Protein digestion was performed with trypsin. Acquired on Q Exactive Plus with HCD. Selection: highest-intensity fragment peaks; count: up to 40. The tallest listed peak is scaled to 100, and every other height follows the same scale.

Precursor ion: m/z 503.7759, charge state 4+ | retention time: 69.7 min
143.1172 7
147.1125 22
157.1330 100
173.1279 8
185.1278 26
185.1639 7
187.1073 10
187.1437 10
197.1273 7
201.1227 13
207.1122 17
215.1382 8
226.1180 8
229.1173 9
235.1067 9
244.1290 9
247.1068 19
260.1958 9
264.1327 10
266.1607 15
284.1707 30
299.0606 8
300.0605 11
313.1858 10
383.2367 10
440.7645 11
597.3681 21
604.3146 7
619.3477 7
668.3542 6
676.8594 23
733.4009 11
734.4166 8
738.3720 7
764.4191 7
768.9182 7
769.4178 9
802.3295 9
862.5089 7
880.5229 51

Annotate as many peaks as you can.
y1 147.1125 | y2 284.1707 | y3 383.2367 | y5 597.3681 | y8 880.5229 | y8++ 440.7645 | y11++ 619.3477 | y12++ 676.8594 | y13++ 733.4009 | y14++ 768.9182 | b2 185.1278 | b3 313.1858 | y2-H2O 266.1607 | y8-H2O 862.5089 | a2 157.1330 | internal-VT-CO 173.1279 | internal-SV 187.1073 | internal-TL-CO 187.1437 | internal-TL-H2O 197.1273 | internal-VT 201.1227 | internal-YA-CO 207.1122 | internal-TL 215.1382 | internal-ID 229.1173 | internal-YA 235.1067 | internal-DK 244.1290 | y14++ iso1 769.4178

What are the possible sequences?
1. AIQYAIDNDKPSVTLVHK - near certain, 99%

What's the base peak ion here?
The ion observed at m/z 157.1330 is a2. It represents the first 2 residues (AI), charge 1+, minus CO.

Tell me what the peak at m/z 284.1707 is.
At m/z 284.1707: y2, corresponding to the last 2 residues (HK), charge 1+.